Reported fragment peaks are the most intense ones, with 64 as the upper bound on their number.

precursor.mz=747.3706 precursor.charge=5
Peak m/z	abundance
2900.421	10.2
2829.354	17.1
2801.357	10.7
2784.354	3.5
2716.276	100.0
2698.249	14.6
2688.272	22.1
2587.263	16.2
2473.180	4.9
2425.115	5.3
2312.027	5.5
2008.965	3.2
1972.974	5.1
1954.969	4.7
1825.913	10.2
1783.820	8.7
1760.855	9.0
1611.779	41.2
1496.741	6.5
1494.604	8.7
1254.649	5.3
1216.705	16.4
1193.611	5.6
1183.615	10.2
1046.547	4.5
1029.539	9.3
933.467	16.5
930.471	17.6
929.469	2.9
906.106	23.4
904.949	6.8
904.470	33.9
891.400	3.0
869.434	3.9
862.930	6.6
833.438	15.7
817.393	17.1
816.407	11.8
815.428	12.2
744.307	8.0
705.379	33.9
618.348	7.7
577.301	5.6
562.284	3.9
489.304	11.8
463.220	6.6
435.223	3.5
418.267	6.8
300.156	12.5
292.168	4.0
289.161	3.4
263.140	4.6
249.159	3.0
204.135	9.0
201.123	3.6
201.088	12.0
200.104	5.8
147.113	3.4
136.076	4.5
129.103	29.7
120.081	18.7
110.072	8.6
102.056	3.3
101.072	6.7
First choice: KYLGDQIDIHAGGQDLTFPHHENEIAQSEALTGK
Probability: 0.99
Could also be: n/a
Modifications: none
Elemental formula: C163H250N46O55
Calculated mass: 3731.8180 Da
Precursor error: -0.4 ppm
Bond coverage: 22 of 33
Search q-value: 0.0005
Organism: Bacillus subtilis
Order not shown by the fragments: K1-Y2, L3-D5, Q6-D8, G12-Q14, P19-E22, L31-T32
Ion assignments: 2716.28 (b24), 1611.78 (b15), 904.47 (y9), 705.38 (y7), 129.10 (y1-H2O), 906.11 (b24³⁺), 2688.27 (a24), 120.08 (imm(F)), 2829.35 (b25), 933.47 (b8), 2587.26 (b23), 833.44 (y8), 2698.25 (b24-H2O), 815.43 (y8-H2O), 201.09 (int EA), 489.30 (y5), 816.41 (y8-NH3), 2801.36 (a25), 2900.42 (b26), 1183.62 (b10), 1825.91 (b17), 1029.54 (b9-NH3), 1760.86 (y16), 204.14 (y2), 110.07 (imm(H)), 744.31 (int PHHENE), 618.35 (y6), 904.95 (b17-NH3²⁺), 418.27 (y4), 101.07 (imm(Q)), 862.93 (b16²⁺), 1496.74 (b14), 200.10 (int AQ), 577.30 (b5), 1254.65 (b11), 1972.97 (b18), 2473.18 (b22), 1954.97 (b18-H2O), 1046.55 (b9), 136.08 (imm(Y)), 292.17 (b2), 201.12 (y4-NH3²⁺), 147.11 (y1), 102.06 (imm(E)), 2008.97 (y18)

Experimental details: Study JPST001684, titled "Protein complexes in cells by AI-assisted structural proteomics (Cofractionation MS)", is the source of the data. Species sampled: Bacillus subtilis subsp. subtilis str. 168. Digestion was done with trypsin. Tandem mass spectra were obtained on Q Exactive.